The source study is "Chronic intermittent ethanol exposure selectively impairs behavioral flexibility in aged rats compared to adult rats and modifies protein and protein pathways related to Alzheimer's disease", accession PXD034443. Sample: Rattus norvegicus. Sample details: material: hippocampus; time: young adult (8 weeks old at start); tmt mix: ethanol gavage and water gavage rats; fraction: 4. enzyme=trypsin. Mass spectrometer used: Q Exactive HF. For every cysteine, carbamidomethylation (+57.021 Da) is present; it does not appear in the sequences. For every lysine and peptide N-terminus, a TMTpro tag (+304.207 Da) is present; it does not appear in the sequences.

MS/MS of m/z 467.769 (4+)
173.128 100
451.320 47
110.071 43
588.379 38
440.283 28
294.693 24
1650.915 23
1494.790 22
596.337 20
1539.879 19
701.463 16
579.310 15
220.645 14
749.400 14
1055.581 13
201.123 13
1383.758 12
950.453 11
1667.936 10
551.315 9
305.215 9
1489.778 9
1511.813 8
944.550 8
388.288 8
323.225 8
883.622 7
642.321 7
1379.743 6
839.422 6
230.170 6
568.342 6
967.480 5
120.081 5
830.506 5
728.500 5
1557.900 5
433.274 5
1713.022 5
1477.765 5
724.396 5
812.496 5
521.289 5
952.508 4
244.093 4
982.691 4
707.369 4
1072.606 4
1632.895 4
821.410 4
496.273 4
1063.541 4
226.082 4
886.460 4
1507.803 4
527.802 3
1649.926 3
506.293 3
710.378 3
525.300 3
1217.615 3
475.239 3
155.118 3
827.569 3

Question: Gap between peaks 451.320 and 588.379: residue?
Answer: The gap is 137.059, which matches histidine (H), residue mass 137.059.

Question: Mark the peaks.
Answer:
451.320 → y1
588.379 → y2
294.693 → y2(2+)
701.463 → y3
830.506 → y4
944.550 → y5
1072.606 → y6
812.496 → y4-H2O
1055.581 → y6-NH3
527.802 → y6-H2O(2+)
110.071 → H immonium
305.215 → whole tag

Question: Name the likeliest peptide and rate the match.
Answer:
1) TVQYQNELHK (confidence 99%)

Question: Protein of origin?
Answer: RAB22A, member RAS oncogene family (Predicted), isoform CRA_b (Rab22a, A0A9K3Y893), residues 46 to 55.

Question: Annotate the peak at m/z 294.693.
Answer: Ion y2(2+) is the peak at m/z 294.693: the last 2 residues (HK), charge 2+.

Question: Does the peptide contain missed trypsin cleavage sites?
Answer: None present.

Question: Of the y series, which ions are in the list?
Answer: y1, y2, y3, y4, y5 and y6.